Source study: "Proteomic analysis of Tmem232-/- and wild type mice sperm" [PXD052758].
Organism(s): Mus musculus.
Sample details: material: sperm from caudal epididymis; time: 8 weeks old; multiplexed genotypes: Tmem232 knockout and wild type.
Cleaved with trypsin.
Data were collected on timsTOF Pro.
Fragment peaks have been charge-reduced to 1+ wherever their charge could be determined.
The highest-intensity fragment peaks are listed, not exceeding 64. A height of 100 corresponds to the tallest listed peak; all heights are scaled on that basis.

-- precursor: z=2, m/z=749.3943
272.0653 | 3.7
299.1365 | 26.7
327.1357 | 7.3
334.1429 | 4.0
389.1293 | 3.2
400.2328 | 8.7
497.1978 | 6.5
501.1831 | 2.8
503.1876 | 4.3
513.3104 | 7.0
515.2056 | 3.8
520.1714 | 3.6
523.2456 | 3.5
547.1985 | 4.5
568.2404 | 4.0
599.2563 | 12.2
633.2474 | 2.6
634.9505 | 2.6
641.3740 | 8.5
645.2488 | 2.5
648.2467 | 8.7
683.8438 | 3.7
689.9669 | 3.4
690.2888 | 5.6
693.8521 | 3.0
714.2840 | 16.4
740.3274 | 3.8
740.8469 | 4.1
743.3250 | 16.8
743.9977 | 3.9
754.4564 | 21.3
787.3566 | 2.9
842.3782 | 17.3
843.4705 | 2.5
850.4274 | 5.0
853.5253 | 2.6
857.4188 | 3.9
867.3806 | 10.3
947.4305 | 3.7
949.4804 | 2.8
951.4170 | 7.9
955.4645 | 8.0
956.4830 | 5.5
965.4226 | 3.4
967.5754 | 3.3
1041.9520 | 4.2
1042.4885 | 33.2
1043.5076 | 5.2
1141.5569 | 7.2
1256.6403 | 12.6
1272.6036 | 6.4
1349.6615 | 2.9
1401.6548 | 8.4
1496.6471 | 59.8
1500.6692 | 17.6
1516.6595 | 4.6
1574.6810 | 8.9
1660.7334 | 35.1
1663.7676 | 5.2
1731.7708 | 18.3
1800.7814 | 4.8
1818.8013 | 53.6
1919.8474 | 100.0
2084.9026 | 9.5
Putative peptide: IQC(cam)ENVIQLPQR (probable)
Mods: carbamidomethylation on C3; Molecular formula: C63H108N20O20S; Error: -1.9 ppm; Bond coverage: 7 of 11; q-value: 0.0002
Peak assignments: 400.2328 -> y3; 513.3104 -> y4; 641.3740 -> y5; 683.8438 -> y11-H2O(2+); 754.4564 -> y6; 853.5253 -> y7; 857.4188 -> b7; 967.5754 -> y8; 1256.6403 -> y10